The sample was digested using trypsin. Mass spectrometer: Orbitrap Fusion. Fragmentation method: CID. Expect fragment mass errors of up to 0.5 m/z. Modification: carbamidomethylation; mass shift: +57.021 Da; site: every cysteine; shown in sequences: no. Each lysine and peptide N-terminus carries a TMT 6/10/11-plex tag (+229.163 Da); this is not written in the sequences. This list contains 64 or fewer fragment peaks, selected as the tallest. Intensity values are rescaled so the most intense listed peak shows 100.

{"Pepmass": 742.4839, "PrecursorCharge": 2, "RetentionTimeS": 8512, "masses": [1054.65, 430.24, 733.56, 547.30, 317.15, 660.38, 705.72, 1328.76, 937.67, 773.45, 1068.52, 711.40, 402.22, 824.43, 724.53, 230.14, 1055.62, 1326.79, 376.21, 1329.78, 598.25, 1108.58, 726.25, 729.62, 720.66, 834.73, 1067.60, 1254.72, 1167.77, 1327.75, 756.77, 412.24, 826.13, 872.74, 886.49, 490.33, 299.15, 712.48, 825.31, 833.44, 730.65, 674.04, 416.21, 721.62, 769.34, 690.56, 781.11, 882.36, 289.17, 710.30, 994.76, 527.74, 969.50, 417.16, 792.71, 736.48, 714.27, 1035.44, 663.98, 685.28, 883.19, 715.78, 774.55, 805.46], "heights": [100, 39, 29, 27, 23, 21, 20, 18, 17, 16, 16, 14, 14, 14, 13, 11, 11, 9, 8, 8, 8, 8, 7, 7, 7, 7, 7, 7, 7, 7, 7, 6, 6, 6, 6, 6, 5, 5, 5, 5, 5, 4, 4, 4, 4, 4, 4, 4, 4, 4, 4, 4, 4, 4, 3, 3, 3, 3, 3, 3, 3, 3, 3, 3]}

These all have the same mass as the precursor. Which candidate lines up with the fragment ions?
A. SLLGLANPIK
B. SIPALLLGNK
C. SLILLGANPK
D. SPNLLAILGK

Choose B, SIPALLLGNK.

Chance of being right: 99%
Ions assigned: a1 at 289.17, b1 at 317.15, y1 at 376.21, a2 at 402.22, b2-H2O at 412.24, b2 at 430.24, y2 at 490.33, y3 at 547.30, b4 at 598.25, y4 at 660.38, b5 at 711.40, b5 isotope at 712.48, parent-H2O 2+ at 733.56, y5 at 773.45, y5 isotope at 774.55, b6 at 824.43, b6 isotope at 825.31, y6 at 886.49, b7 at 937.67, y8 at 1054.65, y8 isotope at 1055.62, b9 at 1108.58, y9 at 1167.77